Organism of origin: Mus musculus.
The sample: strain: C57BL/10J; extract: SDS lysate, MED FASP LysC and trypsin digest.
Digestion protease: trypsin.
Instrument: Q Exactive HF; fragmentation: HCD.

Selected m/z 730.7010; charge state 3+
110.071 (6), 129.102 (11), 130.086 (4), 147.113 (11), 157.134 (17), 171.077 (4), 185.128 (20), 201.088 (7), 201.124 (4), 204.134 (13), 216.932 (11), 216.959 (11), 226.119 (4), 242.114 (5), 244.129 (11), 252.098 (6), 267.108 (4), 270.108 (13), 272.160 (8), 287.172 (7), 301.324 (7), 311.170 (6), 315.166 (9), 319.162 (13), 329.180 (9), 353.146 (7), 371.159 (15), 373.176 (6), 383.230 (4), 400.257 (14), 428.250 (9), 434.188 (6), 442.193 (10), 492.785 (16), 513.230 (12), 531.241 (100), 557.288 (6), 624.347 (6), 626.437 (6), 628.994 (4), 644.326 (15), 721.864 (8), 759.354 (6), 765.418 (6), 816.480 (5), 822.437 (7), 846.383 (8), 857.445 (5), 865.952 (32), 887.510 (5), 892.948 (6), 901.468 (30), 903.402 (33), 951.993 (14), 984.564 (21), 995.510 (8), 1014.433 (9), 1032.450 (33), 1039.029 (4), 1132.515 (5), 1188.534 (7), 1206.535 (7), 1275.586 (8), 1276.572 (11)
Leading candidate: [+42.0106]-ASSTASNSNRSTPACSPILRK (0.99)
Elemental formula: C88H152N30O33S
Species: Mus musculus
Assigned peaks: y(1)-18 at 129.10, y(1)-17 at 130.09, y(1) at 147.11, b(2) at 201.09, b(3)-18 at 270.11, b(4)-18 at 371.16, b(5)-18 at 442.19, y(9)^2 at 492.79, y(5) at 626.44, y(14)^2 at 765.42, y(7) at 816.48, y(15)^2 at 822.44, y(16)-17^2 at 857.45, y(16)^2 at 865.95, y(8) at 887.51, y(17)-17^2 at 892.95, y(17)^2 at 901.47, y(18)^2 at 951.99, y(9) at 984.56, y(19)^2 at 995.51, y(20)^2 at 1039.03, b(12)-18 at 1188.53, b(12) at 1206.54